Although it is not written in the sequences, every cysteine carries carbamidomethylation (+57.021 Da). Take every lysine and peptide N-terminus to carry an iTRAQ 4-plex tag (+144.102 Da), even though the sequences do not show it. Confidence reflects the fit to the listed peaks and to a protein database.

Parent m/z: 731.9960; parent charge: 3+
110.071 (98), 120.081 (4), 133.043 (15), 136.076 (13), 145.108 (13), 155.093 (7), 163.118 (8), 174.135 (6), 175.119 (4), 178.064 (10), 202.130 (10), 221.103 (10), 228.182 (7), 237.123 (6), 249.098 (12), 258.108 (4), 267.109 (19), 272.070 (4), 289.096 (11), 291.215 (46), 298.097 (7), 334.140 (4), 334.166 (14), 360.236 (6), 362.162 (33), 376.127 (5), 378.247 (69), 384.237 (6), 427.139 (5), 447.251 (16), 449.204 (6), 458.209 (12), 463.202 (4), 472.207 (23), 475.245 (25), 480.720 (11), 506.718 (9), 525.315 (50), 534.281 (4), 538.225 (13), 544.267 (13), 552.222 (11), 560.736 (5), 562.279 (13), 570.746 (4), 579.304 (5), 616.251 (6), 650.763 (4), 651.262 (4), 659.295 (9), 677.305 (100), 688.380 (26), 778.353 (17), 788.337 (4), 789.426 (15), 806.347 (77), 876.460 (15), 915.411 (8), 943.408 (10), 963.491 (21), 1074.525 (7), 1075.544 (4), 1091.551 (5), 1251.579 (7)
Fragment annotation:
- y1, 291.215
- y2, 378.247
- y3, 525.315
- y4, 688.380
- y5, 789.426
- y6, 876.460
- y7, 963.491
- y8, 1091.551
- y9, 1251.579
- b1, 202.130
- b2, 362.162
- b3, 475.245
- b4, 562.279
- b5, 677.305
- b6, 806.347
- b7, 943.408
- b7++, 472.207
- b8++, 552.222
- b9++, 616.251
- y2-H2O, 360.236
- y8-NH3, 1074.525
- b4-H2O, 544.267
- b5-H2O, 659.295
- b6-H2O, 788.337
- b7-H2O++, 463.202
- b10-H2O++, 650.763
- a1, 174.135
- a2, 334.166
- a3, 447.251
- a4, 534.281
- a6, 778.353
- a7, 915.411
- int EH-H2O, 249.098
- int EH, 267.109
- int CQ, 289.096
- int HC, 298.097
- int CQS, 376.127
- int EHC, 427.139
- immonium H, 110.071
- immonium F, 120.081
- immonium C(cam), 133.043
- immonium Y, 136.076
- whole tag, 145.108
- b10-H2O++ isotope, 651.262
Leading candidate: GCLSDEHCQSSTYFSK
ID confidence: 99%
Modified residues: only the fixed ones | Elemental formula: C86[13C]6H140N24[15N]2O32S2 | Theoretical neutral mass: 2192.9710 Da | From protein: Sperm microtubule inner protein 8 (Spmip8, Q6IMH0) | Residues: 59-74 | Protein's organism: Mus musculus | Residues whose order the peaks leave open: none

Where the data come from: The sample was obtained from Mus musculus. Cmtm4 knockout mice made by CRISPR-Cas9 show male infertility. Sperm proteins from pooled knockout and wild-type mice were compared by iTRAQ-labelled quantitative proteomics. Conditions of this sample: material: sperm; itraq mix: Cmtm4 knockout and wild type. For digestion, trypsin was used. Mass spectrometer used: Q Exactive.